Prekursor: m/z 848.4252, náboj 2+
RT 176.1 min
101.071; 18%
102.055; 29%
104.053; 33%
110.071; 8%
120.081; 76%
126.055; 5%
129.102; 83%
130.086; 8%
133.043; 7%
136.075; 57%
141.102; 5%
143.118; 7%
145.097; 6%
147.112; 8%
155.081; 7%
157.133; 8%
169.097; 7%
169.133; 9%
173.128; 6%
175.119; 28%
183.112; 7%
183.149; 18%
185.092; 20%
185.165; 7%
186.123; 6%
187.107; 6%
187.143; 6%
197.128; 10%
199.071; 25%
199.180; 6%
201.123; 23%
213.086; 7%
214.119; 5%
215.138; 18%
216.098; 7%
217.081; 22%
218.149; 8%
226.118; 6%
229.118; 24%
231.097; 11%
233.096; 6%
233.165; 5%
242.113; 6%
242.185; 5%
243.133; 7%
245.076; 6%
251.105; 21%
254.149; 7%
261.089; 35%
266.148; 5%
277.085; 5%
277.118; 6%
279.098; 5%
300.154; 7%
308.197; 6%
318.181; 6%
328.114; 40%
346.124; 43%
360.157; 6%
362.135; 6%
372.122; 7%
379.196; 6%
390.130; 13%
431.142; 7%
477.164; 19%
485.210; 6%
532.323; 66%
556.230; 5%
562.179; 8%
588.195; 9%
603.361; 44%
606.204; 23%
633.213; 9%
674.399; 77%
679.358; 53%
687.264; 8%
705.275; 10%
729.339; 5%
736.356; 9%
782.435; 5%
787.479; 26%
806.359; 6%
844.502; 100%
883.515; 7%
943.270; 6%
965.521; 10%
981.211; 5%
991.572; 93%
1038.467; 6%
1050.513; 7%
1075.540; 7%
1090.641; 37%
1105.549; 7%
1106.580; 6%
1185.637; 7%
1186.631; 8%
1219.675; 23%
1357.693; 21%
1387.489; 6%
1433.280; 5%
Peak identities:
- 102.055: imm. E
- 104.053: imm. M
- 120.081: imm. F
- 141.102: int AP-CO
- 169.097: int AP
- 175.119: y1
- 199.071: b2-H2O
- 201.123: int EV-CO
- 213.086: int TE-H2O
- 217.081: b2
- 229.118: int EV
- 231.097: int TE
- 233.096: int EM-CO
- 261.089: int EM
- 318.181: int FGI
- 328.114: b3-H2O
- 346.124: b3
- 360.157: int MEV
- 362.135: int TEM
- 372.122: int EME-H2O
- 390.130: int EME
- 477.164: b4
- 532.323: y4
- 588.195: b5-H2O
- 603.361: y5
- 606.204: b5
- 674.399: y6
- 687.264: b6-H2O
- 705.275: b6
- 787.479: y7
- 844.502: y8
- 991.572: y9
- 1090.641: y10
- 1219.675: y11
Top hit: DTEMEVFGIAAPFLR 99%
Monoisotopic mass: 1694.8338 Da; Share of listed intensity explained: 59%; Residues whose order the peaks leave open: D1-T2, P12-L14

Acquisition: Taxonomy: Homo sapiens. The sample: method: strong cation exchange fractionation; extract: strong cation exchange peptide fraction; fraction: SCX fraction 3. MS/MS fragmentation: HCD.